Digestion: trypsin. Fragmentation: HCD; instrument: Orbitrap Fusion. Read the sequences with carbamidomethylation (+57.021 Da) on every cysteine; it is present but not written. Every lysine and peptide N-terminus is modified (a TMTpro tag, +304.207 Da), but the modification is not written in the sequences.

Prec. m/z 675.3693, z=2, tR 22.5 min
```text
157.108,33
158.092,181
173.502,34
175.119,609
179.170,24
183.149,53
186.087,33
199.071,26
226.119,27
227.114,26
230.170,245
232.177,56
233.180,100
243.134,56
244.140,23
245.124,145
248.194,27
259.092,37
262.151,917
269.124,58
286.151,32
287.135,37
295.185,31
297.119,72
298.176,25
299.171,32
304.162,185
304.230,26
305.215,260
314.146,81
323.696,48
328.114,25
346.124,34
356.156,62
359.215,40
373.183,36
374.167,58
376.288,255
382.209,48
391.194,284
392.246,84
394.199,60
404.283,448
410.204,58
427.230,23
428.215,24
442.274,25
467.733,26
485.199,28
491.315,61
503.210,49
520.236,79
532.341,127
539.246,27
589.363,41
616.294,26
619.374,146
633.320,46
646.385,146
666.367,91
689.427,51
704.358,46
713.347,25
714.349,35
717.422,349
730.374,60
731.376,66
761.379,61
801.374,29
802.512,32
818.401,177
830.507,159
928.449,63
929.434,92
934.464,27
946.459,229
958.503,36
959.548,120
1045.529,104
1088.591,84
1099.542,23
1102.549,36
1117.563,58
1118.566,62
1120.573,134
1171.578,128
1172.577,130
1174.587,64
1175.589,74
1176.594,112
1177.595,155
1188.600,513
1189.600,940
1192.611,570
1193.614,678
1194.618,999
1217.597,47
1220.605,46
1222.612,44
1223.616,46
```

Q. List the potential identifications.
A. VQGGALEESR
Probability correct: 99%

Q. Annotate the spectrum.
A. 157.11 = y1-H2O, 158.09 = y1-NH3, 175.12 = y1, 186.09 = int. GGA, 244.14 = y2-H2O, 245.12 = y2-NH3, 262.15 = y2, 299.17 = int. GGAL, 305.22 = whole tag, 314.15 = int. QGGA, 328.11 = int. EES-H2O, 346.12 = int. EES, 373.18 = y3-H2O, 374.17 = y3-NH3, 376.29 = a1, 391.19 = y3, 404.28 = b1, 503.21 = y4-NH3, 520.24 = y4, 532.34 = b2, 589.36 = b3, 616.29 = y5-NH3, 633.32 = y5, 646.39 = b4, 666.37 = precursor-H2O^2, 689.43 = a5, 704.36 = y6, 717.42 = b5, 761.38 = y7, 801.37 = y8-NH3, 802.51 = a6, 818.40 = y8, 830.51 = b6, 928.45 = y9-H2O, 929.43 = y9-NH3, 946.46 = y9, 959.55 = b7, 1088.59 = b8